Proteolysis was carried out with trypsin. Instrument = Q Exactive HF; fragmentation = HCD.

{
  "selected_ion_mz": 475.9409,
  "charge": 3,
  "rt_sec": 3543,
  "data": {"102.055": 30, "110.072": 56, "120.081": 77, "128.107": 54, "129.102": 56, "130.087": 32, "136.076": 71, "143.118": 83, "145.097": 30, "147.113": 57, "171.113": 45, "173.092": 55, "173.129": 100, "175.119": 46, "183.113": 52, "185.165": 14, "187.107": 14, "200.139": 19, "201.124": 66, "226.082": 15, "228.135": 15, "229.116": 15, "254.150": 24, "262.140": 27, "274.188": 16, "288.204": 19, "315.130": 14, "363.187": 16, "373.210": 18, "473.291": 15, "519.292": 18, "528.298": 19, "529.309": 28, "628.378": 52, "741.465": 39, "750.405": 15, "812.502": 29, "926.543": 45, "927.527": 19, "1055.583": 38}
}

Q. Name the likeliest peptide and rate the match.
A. VTAVENAIVRPEK (99%)

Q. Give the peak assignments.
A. 102.055 Imm-E; 129.102 y1-H2O; 130.087 y1-NH3; 143.118 internal AV-CO; 145.097 internal TA-CO; 147.113 y1; 171.113 internal AV; 173.092 internal TA; 173.129 a2; 183.113 b2-H2O; 187.107 y3^2; 201.124 b2; 229.116 internal VE; 254.150 b3-H2O; 315.130 internal ENA; 373.210 y3; 519.292 y9-H2O^2; 528.298 y9^2; 529.309 y4; 628.378 y5; 741.465 y6; 812.502 y7; 926.543 y8; 1055.583 y9

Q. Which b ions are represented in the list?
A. b2.

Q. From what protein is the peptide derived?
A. Mitochondrial inner membrane protease subunit 2 (immp-2, Q9N371, Caenorhabditis elegans), residues 84 to 96.

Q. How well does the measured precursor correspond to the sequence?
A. The error is +1.5 ppm relative to the theoretical m/z of 475.9402.

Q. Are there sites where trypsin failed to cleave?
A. Missed cleavages: none.